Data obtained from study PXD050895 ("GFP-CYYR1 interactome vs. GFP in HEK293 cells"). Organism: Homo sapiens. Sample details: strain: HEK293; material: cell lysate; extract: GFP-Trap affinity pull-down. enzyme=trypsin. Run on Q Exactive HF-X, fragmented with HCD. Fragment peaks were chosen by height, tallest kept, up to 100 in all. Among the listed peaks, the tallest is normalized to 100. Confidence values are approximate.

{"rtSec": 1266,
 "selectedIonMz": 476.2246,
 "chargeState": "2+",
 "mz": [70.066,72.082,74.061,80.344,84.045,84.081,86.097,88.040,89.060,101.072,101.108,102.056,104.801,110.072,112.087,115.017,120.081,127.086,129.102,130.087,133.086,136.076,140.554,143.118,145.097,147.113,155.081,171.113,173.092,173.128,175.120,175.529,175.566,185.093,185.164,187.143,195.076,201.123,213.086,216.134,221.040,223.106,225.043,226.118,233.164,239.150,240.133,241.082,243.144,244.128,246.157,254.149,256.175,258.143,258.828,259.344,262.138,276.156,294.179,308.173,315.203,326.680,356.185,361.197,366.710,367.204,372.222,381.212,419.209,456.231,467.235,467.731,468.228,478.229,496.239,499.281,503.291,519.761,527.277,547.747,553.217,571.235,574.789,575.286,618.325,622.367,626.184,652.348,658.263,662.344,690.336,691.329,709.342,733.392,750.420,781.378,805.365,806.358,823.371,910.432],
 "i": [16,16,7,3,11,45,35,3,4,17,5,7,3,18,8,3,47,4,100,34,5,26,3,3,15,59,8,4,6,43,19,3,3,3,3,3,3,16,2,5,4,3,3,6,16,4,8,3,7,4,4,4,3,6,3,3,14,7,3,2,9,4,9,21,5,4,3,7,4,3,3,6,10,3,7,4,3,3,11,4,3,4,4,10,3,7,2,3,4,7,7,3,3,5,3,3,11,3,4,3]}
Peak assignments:
147.113: y1 +K
294.179: y2 +F
381.212: y3 +S
496.239: y4 +D
356.185: y6²⁺ +SK
241.082: b2 +[Gln->pyro-Glu]-QE
571.235: b5 +SKD
658.263: b6 +S
129.102: y1-H2O
130.087: y1-NH3
478.229: y4-H2O
823.371: y7-NH3
553.217: b5-H2O
84.045: a1
213.086: a2
84.081: Imm-K-NH3
88.040: Imm-D
101.072: Imm-Q
101.108: Imm-K
102.056: Imm-E
120.081: Imm-F
Sequence: [Gln->pyro-Glu]-QESKDSFK [99%]
Bonds covered: 5 of 7 | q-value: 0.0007 | Source protein: Protein NEDD1 (NEDD1, Q8NHV4) | Location: 491-498 | Protein's organism: Homo sapiens | Neutral mass: 950.435 Da | Stretches of unproven order: Q1-E2, S3-K4